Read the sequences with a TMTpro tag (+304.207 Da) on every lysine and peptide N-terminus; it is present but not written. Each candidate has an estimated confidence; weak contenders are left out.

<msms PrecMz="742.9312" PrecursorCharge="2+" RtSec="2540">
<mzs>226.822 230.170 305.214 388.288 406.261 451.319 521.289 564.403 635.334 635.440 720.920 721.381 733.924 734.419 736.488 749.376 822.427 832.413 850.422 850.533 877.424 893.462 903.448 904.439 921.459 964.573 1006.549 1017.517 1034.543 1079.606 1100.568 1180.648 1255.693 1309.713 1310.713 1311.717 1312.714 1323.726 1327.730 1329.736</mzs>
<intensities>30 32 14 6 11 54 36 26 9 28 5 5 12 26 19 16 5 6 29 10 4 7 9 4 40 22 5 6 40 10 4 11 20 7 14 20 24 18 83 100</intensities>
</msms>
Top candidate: TDNNTALK (confidence 99%)
Mods: only the fixed ones
Calculated mass: 1483.8492 Da
Intensity explained: 54%
Bond coverage: 7 of 7
Neutral mass: 1483.848 Da
Residues the ladder does not order: none
Marked peaks: y1+ at 451.319, y2+ at 564.403, y3+ at 635.440, y4+ at 736.488, y5+ at 850.533, y6+ at 964.573, y7+ at 1079.606, b1+ at 406.261, b2+ at 521.289, b3+ at 635.334, b4+ at 749.376, b5+ at 850.422, b6+ at 921.459, b7+ at 1034.543, b5-H2O+ at 832.413, b6-H2O+ at 903.448, b6-NH3+ at 904.439, b7-NH3+ at 1017.517, a4+ at 721.381, a5+ at 822.427, a6+ at 893.462, a7+ at 1006.549, prec-H2O++ at 733.924, prec-NH3++ at 734.419, tag ion at 305.214

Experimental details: The sample was digested using trypsin. Measurements were performed with Orbitrap Fusion Lumos as the instrument.